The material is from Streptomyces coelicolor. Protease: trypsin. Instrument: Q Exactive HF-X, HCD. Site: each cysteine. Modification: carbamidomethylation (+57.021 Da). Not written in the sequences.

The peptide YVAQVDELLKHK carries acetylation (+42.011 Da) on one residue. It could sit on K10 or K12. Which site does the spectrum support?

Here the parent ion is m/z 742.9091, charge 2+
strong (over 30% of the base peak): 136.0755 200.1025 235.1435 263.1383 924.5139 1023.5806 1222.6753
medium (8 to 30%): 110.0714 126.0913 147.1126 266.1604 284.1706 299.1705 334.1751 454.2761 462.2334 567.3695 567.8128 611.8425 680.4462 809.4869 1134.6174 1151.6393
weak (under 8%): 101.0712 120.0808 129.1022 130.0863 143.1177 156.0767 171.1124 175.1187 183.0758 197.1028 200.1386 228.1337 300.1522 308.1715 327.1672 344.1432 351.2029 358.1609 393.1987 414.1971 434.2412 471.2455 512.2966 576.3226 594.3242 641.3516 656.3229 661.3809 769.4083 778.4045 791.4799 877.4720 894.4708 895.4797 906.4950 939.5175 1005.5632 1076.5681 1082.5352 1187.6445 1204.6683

The modification lies on K10, hence YVAQVDELLK(ac)HK. A fit to y1 at 147.1126 and y2 at 284.1706 is obtained with K10 and not with K12.

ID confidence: 99%
Peak assignments:
a2	235.1435
Y immonium	136.0755
b2	263.1383
y7	924.5139
y8	1023.5806
y10	1222.6753
int. AQ	200.1025
y2	284.1706
y3	454.2761
y10++	611.8425
y6	809.4869
H immonium	110.0714
int. VAQ	299.1705
b3	334.1751
K(ac)-NH3 immonium	126.0913
y2-H2O	266.1604
y5	680.4462
y9-NH3++	567.8128
y9	1151.6393
b4	462.2334
y1	147.1126
y9-NH3	1134.6174
Q immonium	101.0712
y1-H2O	129.1022
y8++	512.2966
int. VA	171.1124
int. K(ac)H	308.1715
K(ac) immonium	143.1177
y8-H2O	1005.5632
y1-NH3	130.0863
y7-H2O	906.4950
int. VDE	344.1432
int. QV-CO	200.1386
y9++	576.3226
a4	434.2412
y10-H2O	1204.6683
y11++	661.3809
y6-H2O	791.4799
int. DELL	471.2455
int. DEL	358.1609
int. QV	228.1337
int. AQVD	414.1971